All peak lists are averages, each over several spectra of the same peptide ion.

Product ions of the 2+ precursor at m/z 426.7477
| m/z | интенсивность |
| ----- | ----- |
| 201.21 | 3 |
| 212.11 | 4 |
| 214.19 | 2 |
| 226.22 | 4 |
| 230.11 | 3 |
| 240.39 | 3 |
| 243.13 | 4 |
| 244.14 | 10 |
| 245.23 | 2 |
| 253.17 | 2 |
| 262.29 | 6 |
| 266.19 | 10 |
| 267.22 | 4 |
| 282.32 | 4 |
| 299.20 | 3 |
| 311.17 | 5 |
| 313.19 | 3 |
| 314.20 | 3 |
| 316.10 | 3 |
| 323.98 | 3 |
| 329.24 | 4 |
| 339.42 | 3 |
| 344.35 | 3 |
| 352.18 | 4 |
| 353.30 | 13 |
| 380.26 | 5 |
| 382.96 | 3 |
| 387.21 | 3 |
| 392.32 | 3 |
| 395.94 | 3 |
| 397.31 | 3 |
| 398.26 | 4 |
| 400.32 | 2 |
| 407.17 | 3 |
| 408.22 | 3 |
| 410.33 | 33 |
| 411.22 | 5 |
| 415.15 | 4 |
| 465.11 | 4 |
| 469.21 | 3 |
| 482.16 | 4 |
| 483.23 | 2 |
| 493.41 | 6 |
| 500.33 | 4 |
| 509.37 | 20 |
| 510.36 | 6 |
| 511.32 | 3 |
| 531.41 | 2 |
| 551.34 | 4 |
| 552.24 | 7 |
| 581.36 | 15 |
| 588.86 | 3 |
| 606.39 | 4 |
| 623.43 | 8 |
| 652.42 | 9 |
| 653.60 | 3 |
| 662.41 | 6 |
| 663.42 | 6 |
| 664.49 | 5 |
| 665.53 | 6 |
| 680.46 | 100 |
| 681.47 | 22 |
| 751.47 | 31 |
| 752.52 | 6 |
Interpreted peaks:
| m/z | ion |
|---|---|
| 266.19 | y2 |
| 353.30 | y3 |
| 410.33 | y4 |
| 509.37 | y5 |
| 623.43 | y6 |
| 680.46 | y7 |
| 751.47 | y8 |
| 230.11 | b3 |
| 500.33 | b6 |
| 392.32 | y4-H2O |
| 606.39 | y6-NH3 |
| 662.41 | y7-H2O |
| 212.11 | b3-H2O |
| 411.22 | y4 13C |
| 510.36 | y5 13C |
| 681.47 | y7 13C |
| 752.52 | y8 13C |
Ranked matches: {"TAGNVGSL(+6.02)K": "99%"}
Modified residues: a heavy SILAC label on L8; Calculated monoisotopic mass: 851.4808 Da; Matched intensity: 59%; Bonds covered: 7 of 8; Organism: Escherichia coli; Residues whose order the peaks leave open: L8-K9

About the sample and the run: The sample was obtained from Escherichia coli. Precursor fragmentation: HCD. Low-resolution MS/MS; allow 0.5 m/z on fragment masses.